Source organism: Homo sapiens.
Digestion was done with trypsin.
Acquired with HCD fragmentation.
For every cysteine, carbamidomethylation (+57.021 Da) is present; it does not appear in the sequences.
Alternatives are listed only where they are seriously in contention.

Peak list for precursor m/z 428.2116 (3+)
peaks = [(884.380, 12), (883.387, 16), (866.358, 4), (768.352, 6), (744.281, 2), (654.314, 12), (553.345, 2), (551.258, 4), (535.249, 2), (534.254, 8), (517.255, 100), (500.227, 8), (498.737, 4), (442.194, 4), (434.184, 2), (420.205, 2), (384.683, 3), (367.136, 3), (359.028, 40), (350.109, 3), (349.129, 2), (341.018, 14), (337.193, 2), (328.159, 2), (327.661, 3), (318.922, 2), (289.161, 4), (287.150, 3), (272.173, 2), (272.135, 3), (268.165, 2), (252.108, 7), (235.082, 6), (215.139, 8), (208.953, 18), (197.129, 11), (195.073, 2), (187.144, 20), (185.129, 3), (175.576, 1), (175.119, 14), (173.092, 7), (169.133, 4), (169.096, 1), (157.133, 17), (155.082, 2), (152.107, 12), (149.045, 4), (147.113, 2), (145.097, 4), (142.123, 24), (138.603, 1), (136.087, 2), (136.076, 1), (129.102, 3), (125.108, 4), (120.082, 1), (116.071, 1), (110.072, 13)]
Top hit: LTAIDNHPMNR with an M+1 precursor - 0.90
Modified residues: none
Formula: C53H88N18O17S
Theoretical neutral mass: 1280.6296 Da
Organism: Homo sapiens
Precursor neutral mass: 1281.613 Da (M+1 peak)
Stretches of unproven order: L1-T2
Explained peaks:
  175.119 y1
  289.161 y2
  420.205 y3
  517.255 y4
  654.314 y5
  327.661 y5^2
  768.352 y6
  384.683 y6^2
  883.387 y7
  442.194 y7^2
  498.737 y8^2
  534.254 y9^2
  215.139 b2
  272.135 y2-17
  500.227 y4-17
  866.358 y7-17
  197.129 b2-18
  268.165 b3-18
  187.144 a2
  145.097 int. TA-28
  155.082 int. TA-18
  157.133 int. AI-28
  173.092 int. TA
  185.129 int. AI
  252.108 int. NH
  367.136 int. DNH
  110.072 Imm-H